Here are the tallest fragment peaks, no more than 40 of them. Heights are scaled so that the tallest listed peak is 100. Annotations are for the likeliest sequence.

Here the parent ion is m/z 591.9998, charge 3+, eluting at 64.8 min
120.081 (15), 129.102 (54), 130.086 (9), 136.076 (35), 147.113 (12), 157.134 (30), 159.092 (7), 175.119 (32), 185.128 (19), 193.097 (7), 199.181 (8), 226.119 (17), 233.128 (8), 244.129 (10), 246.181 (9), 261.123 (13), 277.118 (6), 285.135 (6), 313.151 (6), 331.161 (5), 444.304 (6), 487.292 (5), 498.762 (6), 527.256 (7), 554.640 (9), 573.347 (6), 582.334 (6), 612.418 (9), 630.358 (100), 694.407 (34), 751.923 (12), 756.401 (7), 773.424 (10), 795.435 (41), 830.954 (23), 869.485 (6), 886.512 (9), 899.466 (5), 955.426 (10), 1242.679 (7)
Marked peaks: y1 at 175.119, y3 at 444.304, y4 at 573.347, y6 at 773.424, y7 at 886.512, y10^2+ at 630.358, y11^2+ at 694.407, y12^2+ at 751.923, y13^2+ at 795.435, y14^2+ at 830.954, b2 at 185.128, y6-NH3 at 756.401, y7-NH3 at 869.485, y10-NH3 at 1242.679, a2 at 157.134, internal PY-CO at 233.128, internal DK at 244.129, internal PY at 261.123, internal SDK-H2O at 313.151, internal SDK at 331.161, internal PYIL at 487.292, imm. Y at 136.076
Peptide call: LASDKPYILAEELRR
Chance of being right: 0.99
Other possibilities: n/a
Precursor mass error: -0.5 ppm
Matched intensity: 68%
Bonds covered: 10 of 14
Organism: Homo sapiens
Stretches of unproven order: P6-I8, A10-E11, L13-R14

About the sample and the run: Derived from Homo sapiens. Recorded for this sample: clinical group: histologically normal; time: fetal; material: heart; extract: basic reversed-phase peptide fractionation; method: basic reversed-phase fractionation, LTQ Orbitrap Elite; fraction: 22. Fragmentation type: HCD.